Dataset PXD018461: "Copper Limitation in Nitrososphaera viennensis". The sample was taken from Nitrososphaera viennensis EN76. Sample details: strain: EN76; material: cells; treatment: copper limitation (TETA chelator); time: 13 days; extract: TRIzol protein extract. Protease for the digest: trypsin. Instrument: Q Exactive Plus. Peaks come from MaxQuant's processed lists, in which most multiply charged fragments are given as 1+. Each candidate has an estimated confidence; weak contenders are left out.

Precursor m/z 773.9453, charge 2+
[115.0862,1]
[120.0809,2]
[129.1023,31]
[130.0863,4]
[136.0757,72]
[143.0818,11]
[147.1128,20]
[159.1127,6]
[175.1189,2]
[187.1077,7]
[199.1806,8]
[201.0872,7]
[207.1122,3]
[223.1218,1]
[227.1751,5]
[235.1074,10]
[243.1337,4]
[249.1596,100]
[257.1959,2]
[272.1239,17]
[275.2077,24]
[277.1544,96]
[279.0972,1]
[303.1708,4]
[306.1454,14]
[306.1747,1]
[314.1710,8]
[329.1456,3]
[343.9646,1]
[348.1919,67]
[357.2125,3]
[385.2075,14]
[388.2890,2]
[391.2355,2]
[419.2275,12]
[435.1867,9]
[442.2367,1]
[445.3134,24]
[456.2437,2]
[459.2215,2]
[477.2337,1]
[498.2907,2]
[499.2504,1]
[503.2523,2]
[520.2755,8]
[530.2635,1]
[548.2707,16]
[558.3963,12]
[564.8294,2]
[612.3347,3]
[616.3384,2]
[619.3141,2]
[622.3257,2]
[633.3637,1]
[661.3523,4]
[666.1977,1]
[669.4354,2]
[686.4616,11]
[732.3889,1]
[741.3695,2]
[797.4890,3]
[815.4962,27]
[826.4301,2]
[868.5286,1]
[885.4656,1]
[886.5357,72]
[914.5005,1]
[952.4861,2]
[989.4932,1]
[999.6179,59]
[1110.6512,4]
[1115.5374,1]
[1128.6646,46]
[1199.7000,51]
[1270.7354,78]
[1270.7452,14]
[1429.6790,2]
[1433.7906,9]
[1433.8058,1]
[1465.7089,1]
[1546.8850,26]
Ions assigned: 147.1128 y1; 275.2077 y2; 388.2890 y3; 445.3134 y4; 558.3963 y5; 686.4616 y6; 815.4962 y7; 886.5357 y8; 999.6179 y9; 1128.6646 y10; 564.8294 y10^2; 1199.7000 y11; 1270.7354 y12; 1433.8058 y13; 277.1544 b2; 348.1919 b3; 419.2275 b4; 548.2707 b5; 661.3523 b6; 732.3889 b7; 989.4932 b9; 129.1023 y1-H2O; 130.0863 y1-NH3; 257.1959 y2-H2O; 669.4354 y6-NH3; 797.4890 y7-H2O; 868.5286 y8-H2O; 1110.6512 y10-H2O; 530.2635 b5-H2O; 249.1596 a2; 391.2355 a4; 520.2755 a5; 633.3637 a6; 1546.8850 parent; 115.0862 int(AA-CO); 143.0818 int(AA); 201.0872 int(AE); 207.1122 int(YA-CO); 235.1074 int(YA); 243.1337 int(EL); 272.1239 int(AAE); 306.1454 int(YAA); 314.1710 int(AEL); 329.1456 int(AEQ); 385.2075 int(AAEL); 435.1867 int(YAAE); 136.0757 Imm-Y
Call: LYAAELAEQLGIKK
Confidence: almost certain
Modifications: none; Formula: C71H119N17O21; Monoisotopic mass: 1545.8766 Da; Precursor error: -0.4 ppm; Explained intensity: 91%; Measured neutral mass: 1545.876 Da